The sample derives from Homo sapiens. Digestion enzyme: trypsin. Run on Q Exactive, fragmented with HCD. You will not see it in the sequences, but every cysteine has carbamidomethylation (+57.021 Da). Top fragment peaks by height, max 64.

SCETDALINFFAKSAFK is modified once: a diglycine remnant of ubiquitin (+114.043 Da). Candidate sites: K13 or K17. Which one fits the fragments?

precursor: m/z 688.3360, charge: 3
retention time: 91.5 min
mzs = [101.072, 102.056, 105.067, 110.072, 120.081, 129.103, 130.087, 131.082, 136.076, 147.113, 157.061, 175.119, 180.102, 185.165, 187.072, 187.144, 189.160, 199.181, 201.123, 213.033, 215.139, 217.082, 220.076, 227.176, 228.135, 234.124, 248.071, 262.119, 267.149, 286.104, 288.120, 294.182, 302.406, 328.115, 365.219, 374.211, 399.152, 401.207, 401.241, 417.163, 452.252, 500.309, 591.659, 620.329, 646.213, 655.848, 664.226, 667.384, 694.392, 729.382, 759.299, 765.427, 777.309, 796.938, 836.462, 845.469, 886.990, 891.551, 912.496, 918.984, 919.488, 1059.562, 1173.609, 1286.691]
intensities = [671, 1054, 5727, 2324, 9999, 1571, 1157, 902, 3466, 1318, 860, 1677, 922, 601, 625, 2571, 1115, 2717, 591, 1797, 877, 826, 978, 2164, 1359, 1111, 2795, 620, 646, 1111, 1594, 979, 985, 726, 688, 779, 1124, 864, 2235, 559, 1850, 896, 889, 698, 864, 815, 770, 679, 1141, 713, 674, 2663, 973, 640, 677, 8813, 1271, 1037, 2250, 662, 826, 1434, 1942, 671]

With the modification at K13, the peptide reads SCETDALINFFAK[+114.0429]SAFK. Looking at y1 at 147.113, y2 at 294.182 and y4 at 452.252, the match is with K13, not with K17.

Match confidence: firm
Identified fragments:
y1 147.113
y2 294.182
y3 365.219
y4 452.252
y5 694.392
y6 765.427
y7 912.496
y8 1059.562
y9 1173.609
y10 1286.691
b2 248.071
b6 664.226
b7 777.309
y1-H2O 129.103
y1-NH3 130.087
y6-H2O²⁺ 374.211
b6-H2O 646.213
b7-H2O 759.299
a2 220.076
int TDA 288.120
int TDAL 401.207
int ETDA 417.163
imm E 102.056
imm F 120.081